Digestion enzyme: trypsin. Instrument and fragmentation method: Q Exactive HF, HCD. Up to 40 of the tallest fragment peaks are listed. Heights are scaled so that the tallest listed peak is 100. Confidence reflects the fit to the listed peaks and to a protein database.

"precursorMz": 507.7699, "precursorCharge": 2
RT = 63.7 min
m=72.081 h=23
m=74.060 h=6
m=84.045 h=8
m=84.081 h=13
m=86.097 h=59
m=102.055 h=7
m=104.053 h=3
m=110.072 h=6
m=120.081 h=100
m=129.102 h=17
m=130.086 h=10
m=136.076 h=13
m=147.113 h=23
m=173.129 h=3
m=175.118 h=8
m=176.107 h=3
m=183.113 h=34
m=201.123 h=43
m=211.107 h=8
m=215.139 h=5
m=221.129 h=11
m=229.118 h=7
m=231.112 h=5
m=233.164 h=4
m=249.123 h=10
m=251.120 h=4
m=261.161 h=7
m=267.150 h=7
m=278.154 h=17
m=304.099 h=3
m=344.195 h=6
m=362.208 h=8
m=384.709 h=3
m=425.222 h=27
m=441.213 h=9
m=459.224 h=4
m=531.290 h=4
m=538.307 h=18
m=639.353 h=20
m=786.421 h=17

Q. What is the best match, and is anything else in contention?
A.
- EVFTIFMK (99%)

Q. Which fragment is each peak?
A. 72.081 is immonium V | 74.060 is immonium T | 84.045 is immonium E-H2O | 84.081 is immonium K-NH3 | 86.097 is immonium L/I | 102.055 is a1 | 104.053 is immonium M | 120.081 is immonium F | 129.102 is y1-H2O | 130.086 is y1-NH3 | 147.113 is y1 | 201.123 is a2 | 211.107 is b2-H2O | 215.139 is int(TI) | 221.129 is int(FT-CO) | 229.118 is b2 | 231.112 is int(FT-H2O) | 233.164 is int(IF-CO) | 249.123 is int(FT) | 261.161 is int(IF) | 278.154 is y2 | 344.195 is int(FTI-H2O) | 362.208 is int(FTI) | 384.709 is y6-H2O^2+ | 425.222 is y3 | 459.224 is b4-H2O | 538.307 is y4 | 639.353 is y5 | 786.421 is y6